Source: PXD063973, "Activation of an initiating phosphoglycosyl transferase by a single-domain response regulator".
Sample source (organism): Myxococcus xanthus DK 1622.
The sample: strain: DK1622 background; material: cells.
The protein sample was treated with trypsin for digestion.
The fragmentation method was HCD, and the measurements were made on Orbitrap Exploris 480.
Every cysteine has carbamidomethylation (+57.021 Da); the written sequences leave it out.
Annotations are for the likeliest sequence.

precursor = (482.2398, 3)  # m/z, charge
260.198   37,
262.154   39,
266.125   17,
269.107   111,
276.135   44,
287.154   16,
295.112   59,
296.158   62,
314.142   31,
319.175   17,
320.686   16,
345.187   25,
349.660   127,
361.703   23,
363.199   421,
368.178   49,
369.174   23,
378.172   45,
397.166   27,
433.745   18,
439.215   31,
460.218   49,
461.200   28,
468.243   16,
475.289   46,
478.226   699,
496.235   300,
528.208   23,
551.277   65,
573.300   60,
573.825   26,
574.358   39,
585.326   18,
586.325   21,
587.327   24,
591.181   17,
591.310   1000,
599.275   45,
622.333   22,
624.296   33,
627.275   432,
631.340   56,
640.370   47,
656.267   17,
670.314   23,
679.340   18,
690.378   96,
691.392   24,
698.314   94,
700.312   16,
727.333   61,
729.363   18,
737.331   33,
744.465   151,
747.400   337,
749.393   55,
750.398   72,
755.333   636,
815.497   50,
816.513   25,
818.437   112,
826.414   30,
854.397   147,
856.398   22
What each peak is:
mz,ion
262.15,y2
363.20,y3
478.23,y4
591.31,y5
296.16,y5 2+
690.38,y6
747.40,y7
818.44,y8
269.11,b2
368.18,b3
439.22,b4
496.24,b5
627.28,b6
314.14,b6 2+
698.31,b7
349.66,b7 2+
755.33,b8
378.17,b8 2+
854.40,b9
345.19,y3-H2O
460.22,y4-H2O
461.20,y4-NH3
573.30,y5-H2O
287.15,y5-H2O 2+
737.33,b8-H2O
670.31,a7
Suggested sequence: HMVAGMAGVLDTSR (99%)
PTMs: none; Calculated mass: 1443.6963 Da; Precursor error: +0.9 ppm; Matched intensity: 79%; Organism: Myxococcus xanthus
Apparently also in the isolation window: FAGLVTVQK, charge 2, m/z 481.79; its peaks: b3 276.14, y4 475.29, y5 574.36, y7 744.47, y8 815.50